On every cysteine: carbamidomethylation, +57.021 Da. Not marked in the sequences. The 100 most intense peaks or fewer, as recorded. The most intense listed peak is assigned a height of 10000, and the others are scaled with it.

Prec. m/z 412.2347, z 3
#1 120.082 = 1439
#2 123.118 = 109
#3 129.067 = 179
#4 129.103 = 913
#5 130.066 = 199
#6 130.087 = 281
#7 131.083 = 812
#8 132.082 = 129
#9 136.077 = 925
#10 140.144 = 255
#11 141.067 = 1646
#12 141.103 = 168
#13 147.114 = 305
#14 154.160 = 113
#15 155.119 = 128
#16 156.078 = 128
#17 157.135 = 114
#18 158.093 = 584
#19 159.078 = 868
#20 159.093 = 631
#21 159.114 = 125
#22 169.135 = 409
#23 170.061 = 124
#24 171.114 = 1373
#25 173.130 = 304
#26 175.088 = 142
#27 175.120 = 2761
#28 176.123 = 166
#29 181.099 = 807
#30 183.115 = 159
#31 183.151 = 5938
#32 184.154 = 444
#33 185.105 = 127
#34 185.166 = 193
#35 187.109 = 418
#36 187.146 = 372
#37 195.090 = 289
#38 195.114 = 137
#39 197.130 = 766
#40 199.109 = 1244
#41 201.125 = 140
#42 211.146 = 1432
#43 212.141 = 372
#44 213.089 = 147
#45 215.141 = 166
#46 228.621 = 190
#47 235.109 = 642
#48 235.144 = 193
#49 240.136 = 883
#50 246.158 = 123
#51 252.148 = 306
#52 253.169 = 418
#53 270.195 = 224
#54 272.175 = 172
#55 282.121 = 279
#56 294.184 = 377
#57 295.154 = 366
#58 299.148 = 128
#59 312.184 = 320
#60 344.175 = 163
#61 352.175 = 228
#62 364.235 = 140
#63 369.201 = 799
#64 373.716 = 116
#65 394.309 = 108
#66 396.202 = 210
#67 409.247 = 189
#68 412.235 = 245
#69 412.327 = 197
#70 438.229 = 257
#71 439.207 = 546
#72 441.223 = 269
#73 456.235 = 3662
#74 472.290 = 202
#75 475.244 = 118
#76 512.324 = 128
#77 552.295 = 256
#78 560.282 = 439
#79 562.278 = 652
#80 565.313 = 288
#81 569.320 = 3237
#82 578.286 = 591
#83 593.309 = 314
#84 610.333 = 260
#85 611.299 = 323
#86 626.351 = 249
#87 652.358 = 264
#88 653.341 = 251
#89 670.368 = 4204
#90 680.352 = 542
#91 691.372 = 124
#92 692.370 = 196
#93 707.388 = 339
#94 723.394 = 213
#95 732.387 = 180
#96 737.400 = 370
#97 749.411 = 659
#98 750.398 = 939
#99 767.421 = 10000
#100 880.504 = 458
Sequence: GTVPLPTISGHR (prob. 99%)
Modified residues: none; Matched intensity: 75%; Bonds covered: 9 of 11; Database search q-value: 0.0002; Source protein: Microtubule-associated protein 1A (MAP1A, P78559); Residues: 510-521; Taxon: Homo sapiens; Neutral mass: 1233.682 Da
Marked peaks:
m/z 175.120: y1+
m/z 312.184: y2+
m/z 369.201: y3+
m/z 185.105: y3++
m/z 456.235: y4+
m/z 228.621: y4++
m/z 569.320: y5+
m/z 670.368: y6+
m/z 767.421: y7+
m/z 880.504: y8+
m/z 159.078: b2+
m/z 158.093: y1-NH3+
m/z 295.154: y2-NH3+
m/z 352.175: y3-NH3+
m/z 438.229: y4-H2O+
m/z 439.207: y4-NH3+
m/z 552.295: y5-NH3+
m/z 652.358: y6-H2O+
m/z 653.341: y6-NH3+
m/z 749.411: y7-H2O+
m/z 750.398: y7-NH3+
m/z 141.067: b2-H2O+
m/z 240.136: b3-H2O+
m/z 131.083: a2+
m/z 412.235: precursor+++
m/z 169.135: internal VP-CO
m/z 171.114: internal PT-CO
m/z 173.130: internal TV-CO
m/z 181.099: internal PT-H2O
m/z 183.115: internal TV-H2O
m/z 183.151: internal PL-CO
m/z 187.146: internal TI-CO
m/z 195.090: internal GH
m/z 197.130: internal VP
m/z 199.109: internal PT
m/z 201.125: internal TV
m/z 211.146: internal PL
m/z 215.141: internal TI
m/z 282.121: internal SGH
m/z 409.247: internal PLPT
m/z 593.309: internal PTISGH
m/z 176.123: y1+ M+1
m/z 184.154: internal PL-CO M+1

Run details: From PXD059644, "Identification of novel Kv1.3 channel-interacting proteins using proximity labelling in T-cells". Source species: Homo sapiens. Proximity-labelling proteomics to find proteins interacting with the Kv1.3 potassium channel in Jurkat T cells. TurboID was fused to the N or C terminus of Kv1.3, or to a C-terminal fusion lacking the PDZ-binding motif, and stably expressed. Biotinylated proteins (streptavidin pull-down) and whole-cell proteomes were compared with untransduced control cells (n=3 per group). Recorded for this sample: strain: Jurkat clone E6-1; material: cells; medium: RPMI-1640 with 10% FBS. The digest was prepared with trypsin. The measurements were made on Q Exactive. Peaks come from MaxQuant's processed lists, in which most multiply charged fragments are given as 1+.